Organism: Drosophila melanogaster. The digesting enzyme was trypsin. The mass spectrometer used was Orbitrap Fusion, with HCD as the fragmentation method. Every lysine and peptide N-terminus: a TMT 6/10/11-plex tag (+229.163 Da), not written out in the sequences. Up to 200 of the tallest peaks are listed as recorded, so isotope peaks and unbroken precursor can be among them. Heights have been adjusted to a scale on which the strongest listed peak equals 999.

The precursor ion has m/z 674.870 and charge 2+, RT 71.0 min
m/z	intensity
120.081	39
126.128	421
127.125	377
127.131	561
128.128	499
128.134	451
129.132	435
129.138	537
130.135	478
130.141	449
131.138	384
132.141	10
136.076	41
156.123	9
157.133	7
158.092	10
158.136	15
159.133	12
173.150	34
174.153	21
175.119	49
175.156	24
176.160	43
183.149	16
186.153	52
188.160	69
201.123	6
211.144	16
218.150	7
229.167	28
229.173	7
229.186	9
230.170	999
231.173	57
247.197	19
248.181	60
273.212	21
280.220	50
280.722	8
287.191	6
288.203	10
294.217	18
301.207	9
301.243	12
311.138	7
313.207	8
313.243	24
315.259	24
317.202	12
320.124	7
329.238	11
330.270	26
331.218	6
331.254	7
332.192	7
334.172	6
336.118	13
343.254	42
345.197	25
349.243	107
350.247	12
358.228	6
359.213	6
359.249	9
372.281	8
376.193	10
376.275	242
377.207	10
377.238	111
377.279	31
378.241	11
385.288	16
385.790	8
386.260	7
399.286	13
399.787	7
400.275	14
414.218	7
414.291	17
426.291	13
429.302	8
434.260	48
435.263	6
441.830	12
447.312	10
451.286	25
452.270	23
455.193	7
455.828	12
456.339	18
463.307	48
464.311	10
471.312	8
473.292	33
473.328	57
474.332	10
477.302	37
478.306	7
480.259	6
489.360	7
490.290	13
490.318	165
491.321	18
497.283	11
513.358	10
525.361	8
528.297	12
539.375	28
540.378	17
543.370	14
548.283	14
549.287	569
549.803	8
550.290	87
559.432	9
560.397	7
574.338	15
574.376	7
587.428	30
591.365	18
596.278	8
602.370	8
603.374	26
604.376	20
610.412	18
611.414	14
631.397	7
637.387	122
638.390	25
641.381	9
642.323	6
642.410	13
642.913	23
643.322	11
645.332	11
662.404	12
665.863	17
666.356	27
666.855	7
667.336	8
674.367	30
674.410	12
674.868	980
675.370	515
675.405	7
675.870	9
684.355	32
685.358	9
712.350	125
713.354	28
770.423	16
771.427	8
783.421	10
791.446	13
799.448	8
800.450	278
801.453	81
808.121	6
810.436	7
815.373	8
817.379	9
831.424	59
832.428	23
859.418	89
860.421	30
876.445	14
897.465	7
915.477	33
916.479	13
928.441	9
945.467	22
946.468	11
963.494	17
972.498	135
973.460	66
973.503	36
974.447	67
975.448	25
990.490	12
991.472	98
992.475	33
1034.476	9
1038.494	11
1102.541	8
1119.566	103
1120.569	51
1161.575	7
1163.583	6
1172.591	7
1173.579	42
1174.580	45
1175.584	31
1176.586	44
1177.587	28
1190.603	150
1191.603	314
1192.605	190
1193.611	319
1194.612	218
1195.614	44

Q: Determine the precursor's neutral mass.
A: Result 1347.725 Da; calc: (m/z − 1.00728) × 2.

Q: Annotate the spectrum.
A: 376.275 (y1), 490.318 (y2), 637.387 (y3), 800.450 (y4), 915.477 (y5), 972.498 (y6), 377.238 (b1), 434.260 (b2), 549.287 (b3), 712.350 (b4), 859.418 (b5), 973.460 (b6), 359.249 (y1-NH3), 473.292 (y2-NH3), 783.421 (y4-NH3), 897.465 (y5-H2O), 349.243 (a1), 684.355 (a4), 831.424 (a5), 945.467 (a6), 665.863 (precursor-H2O++), 666.356 (precursor-NH3++), 674.868 (precursor++), 336.118 (internal GDY), 120.081 (imm. F), 136.076 (imm. Y), 230.170 (cleaved tag), 126.128 (reporter ion), 127.125 (reporter ion), 127.131 (reporter ion), 128.128 (reporter ion), 128.134 (reporter ion), 129.132 (reporter ion), 129.138 (reporter ion), 130.135 (reporter ion), 130.141 (reporter ion), 131.138 (reporter ion), 132.141 (reporter ion isotope), 231.173 (cleaved tag isotope), 350.247 (a1 isotope), 377.279 (y1 isotope), 378.241 (b1 isotope), 435.263 (b2 isotope), 491.321 (y2 isotope), 550.290 (b3 isotope), 638.390 (y3 isotope), 666.855 (precursor-NH3++ isotope), 675.370 (precursor++ isotope), 675.870 (precursor++ 2nd isotope), 685.358 (a4 isotope), 713.354 (b4 isotope), 801.453 (y4 isotope), 832.428 (a5 isotope), 860.421 (b5 isotope), 916.479 (y5 isotope), 946.468 (a6 isotope), 973.503 (y6 isotope)

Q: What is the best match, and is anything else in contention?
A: FGDYFNK - 99%

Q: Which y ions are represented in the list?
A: y1, y2, y3, y4, y5 and y6.